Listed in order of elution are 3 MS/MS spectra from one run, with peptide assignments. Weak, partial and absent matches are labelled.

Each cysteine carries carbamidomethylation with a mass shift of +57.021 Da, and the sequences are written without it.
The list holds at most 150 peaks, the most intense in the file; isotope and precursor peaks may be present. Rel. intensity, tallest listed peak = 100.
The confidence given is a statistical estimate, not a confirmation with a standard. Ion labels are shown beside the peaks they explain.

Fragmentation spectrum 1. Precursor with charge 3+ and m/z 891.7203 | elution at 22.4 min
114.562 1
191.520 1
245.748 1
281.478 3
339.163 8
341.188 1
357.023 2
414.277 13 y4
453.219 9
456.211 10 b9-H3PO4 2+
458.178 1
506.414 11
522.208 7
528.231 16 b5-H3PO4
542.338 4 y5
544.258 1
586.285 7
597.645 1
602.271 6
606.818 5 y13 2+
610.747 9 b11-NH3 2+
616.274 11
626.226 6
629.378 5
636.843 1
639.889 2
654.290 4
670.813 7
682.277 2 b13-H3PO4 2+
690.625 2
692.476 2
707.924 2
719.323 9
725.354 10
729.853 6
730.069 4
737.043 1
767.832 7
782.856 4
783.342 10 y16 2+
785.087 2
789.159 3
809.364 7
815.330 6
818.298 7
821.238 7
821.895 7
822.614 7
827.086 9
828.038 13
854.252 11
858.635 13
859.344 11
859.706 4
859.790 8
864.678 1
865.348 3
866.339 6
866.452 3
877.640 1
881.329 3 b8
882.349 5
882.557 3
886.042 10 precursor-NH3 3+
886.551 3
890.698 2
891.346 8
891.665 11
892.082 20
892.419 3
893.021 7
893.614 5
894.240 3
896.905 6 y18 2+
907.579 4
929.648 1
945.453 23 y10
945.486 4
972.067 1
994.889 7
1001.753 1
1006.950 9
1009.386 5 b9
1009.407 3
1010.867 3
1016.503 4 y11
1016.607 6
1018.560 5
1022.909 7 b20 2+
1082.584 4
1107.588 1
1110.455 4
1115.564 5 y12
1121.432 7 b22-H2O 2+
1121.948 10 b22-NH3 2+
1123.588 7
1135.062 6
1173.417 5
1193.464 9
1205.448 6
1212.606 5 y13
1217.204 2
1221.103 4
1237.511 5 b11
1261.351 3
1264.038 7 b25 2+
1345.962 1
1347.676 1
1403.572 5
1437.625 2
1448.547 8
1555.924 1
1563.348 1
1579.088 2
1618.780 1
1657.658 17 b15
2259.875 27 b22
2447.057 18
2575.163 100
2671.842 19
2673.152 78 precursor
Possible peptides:
1. RACAS(ph)PSAQVEGS(ph)PVAGSDGSQPAVK (0.90)
2. RACASPS(ph)AQVEGS(ph)PVAGSDGSQPAVK (0.05)
Same sequence; the site is what is uncertain.
Elemental formula: C102H171N33O45P2S | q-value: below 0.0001

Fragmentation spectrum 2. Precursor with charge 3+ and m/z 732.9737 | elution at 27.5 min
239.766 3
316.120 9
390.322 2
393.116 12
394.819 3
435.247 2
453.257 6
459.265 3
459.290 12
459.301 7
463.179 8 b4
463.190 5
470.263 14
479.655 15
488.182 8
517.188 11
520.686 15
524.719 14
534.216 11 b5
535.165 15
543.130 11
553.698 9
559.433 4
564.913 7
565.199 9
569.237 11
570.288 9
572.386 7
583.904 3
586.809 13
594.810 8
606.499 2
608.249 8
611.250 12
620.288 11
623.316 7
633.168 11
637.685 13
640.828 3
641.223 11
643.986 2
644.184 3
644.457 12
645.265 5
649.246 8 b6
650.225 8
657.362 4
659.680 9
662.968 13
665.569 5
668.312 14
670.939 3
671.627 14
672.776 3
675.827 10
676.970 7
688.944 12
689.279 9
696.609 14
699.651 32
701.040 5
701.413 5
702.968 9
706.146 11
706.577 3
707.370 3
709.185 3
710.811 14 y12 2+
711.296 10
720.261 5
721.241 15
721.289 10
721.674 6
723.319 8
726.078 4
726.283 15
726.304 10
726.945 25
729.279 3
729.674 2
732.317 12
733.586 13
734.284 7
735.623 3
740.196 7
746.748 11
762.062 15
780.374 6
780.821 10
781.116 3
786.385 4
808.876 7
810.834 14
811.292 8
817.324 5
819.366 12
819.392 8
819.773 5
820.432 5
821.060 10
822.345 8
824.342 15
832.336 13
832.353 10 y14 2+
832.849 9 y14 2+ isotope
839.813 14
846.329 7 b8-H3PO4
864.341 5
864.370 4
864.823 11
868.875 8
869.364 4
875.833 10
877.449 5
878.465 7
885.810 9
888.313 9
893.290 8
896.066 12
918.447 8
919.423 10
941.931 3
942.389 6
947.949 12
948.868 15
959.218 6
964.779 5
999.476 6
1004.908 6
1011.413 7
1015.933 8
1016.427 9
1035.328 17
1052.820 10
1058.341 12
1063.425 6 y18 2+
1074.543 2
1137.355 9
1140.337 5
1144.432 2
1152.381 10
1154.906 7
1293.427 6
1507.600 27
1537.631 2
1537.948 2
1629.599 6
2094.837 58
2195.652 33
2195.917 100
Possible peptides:
1. ADEFADQS(ph)PGNLS(ph)SSSLRR (0.15)
2. ADEFADQS(ph)PGNLSSSS(ph)LRR (0.15)
3. ADEFADQS(ph)PGNLSS(ph)SSLRR (0.15)
4. ADEFADQS(ph)PGNLSSS(ph)SLRR (0.15)
5. something unlisted (0.40)
Same sequence; the site is what is uncertain.

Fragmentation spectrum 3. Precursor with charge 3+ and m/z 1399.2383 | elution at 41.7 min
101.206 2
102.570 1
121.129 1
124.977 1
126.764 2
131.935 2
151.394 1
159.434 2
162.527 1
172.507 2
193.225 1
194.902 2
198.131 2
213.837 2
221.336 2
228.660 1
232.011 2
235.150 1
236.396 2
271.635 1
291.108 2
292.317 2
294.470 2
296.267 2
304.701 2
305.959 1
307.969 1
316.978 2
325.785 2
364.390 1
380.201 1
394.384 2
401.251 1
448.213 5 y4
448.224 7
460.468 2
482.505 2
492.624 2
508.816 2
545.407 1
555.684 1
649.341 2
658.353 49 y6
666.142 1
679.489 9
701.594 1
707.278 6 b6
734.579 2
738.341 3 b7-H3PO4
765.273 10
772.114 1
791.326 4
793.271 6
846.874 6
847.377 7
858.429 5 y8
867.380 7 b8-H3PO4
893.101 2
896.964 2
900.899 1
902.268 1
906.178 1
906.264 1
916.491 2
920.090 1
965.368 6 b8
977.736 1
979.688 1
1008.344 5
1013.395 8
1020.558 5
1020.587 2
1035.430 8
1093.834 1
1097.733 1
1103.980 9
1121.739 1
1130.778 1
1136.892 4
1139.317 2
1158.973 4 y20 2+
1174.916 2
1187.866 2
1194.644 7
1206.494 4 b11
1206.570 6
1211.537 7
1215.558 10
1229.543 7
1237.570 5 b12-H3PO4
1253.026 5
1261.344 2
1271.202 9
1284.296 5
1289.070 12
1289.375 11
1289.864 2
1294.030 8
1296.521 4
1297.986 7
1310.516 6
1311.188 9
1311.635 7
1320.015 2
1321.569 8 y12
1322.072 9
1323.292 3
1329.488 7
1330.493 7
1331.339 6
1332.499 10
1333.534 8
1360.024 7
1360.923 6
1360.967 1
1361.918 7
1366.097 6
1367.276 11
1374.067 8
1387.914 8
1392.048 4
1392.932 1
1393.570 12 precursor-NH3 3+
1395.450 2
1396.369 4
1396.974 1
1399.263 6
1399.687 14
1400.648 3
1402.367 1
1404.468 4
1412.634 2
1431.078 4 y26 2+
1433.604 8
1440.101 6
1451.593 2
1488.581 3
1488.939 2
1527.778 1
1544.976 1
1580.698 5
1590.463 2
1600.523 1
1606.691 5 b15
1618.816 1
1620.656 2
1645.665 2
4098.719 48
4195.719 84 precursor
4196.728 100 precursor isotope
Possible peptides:
1. NLS(ph)PSQEEAGLEDGVSGEIS(ph)DTELEQTDSCAEPLSEGR (0.30)
2. NLS(ph)PSQEEAGLEDGVSGEISDTELEQTDS(ph)CAEPLSEGR (0.20)
3. NLS(ph)PSQEEAGLEDGVSGEISDT(ph)ELEQTDSCAEPLSEGR (0.15)
4. NLSPS(ph)QEEAGLEDGVSGEIS(ph)DTELEQTDSCAEPLSEGR (0.05)
5. something unlisted (0.30)
Same sequence; the site is what is uncertain.

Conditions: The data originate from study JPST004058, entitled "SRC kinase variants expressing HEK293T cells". The specimen is from Homo sapiens. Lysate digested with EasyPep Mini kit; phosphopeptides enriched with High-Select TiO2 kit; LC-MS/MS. Recorded for this sample: strain: HEK293T; material: cell lysate; extract: TiO2 phosphopeptide enrichment; genotype: GFP only (control). The peptides result from digestion with trypsin.